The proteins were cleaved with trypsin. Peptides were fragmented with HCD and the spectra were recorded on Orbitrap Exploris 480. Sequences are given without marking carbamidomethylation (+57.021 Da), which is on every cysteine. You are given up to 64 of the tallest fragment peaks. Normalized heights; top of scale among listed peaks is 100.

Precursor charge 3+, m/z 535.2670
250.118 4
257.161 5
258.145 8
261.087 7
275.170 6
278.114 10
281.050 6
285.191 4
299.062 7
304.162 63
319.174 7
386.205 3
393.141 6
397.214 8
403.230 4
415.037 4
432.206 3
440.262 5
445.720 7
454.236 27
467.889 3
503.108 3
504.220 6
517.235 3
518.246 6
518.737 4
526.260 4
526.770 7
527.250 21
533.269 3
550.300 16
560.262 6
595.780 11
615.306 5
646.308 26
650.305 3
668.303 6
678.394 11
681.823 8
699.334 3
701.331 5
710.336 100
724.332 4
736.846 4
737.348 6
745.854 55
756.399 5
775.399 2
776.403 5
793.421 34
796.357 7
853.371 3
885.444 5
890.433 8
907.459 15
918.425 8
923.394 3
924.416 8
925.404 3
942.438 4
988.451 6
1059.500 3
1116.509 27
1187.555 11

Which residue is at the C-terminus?
The residue is arginine (R).

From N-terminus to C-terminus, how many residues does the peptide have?
15 residues in total.

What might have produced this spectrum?
1. LAGATACSTRPVDER (almost certain, 99%)

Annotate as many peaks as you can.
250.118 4 unknown
257.161 5 unknown
258.145 8 unknown
261.087 7 unknown
275.170 6 unknown
278.114 10 unknown
281.050 6 unknown
285.191 4 unknown
299.062 7 unknown
304.162 63 y2
319.174 7 unknown
386.205 3 y6++
393.141 6 unknown
397.214 8 unknown
403.230 4 unknown
415.037 4 unknown
432.206 3 unknown
440.262 5 unknown
445.720 7 unknown
454.236 27 unknown
467.889 3 unknown
503.108 3 unknown
504.220 6 unknown
517.235 3 unknown
518.246 6 unknown
518.737 4 unknown
526.260 4 unknown
526.770 7 unknown
527.250 21 unknown
533.269 3 unknown
550.300 16 unknown
560.262 6 y9++
595.780 11 y10++
615.306 5 y5
646.308 26 y11++
650.305 3 unknown
668.303 6 unknown
678.394 11 unknown
681.823 8 y12++
699.334 3 unknown
701.331 5 y13-H2O++
710.336 100 y13++
724.332 4 unknown
736.846 4 y14-H2O++
737.348 6 y14-NH3++
745.854 55 y14++
756.399 5 unknown
775.399 2 unknown
776.403 5 unknown
793.421 34 unknown
796.357 7 unknown
853.371 3 unknown
885.444 5 unknown
890.433 8 unknown
907.459 15 unknown
918.425 8 unknown
923.394 3 unknown
924.416 8 unknown
925.404 3 unknown
942.438 4 unknown
988.451 6 unknown
1059.500 3 unknown
1116.509 27 unknown
1187.555 11 unknown

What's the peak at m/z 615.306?
m/z 615.306 is identified as y5, representing the last 5 residues (PVDER), charge 1+.

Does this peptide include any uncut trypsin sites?
None were missed.

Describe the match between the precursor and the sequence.
The theoretical value, m/z 535.2667, yields a relative error of +0.5 ppm.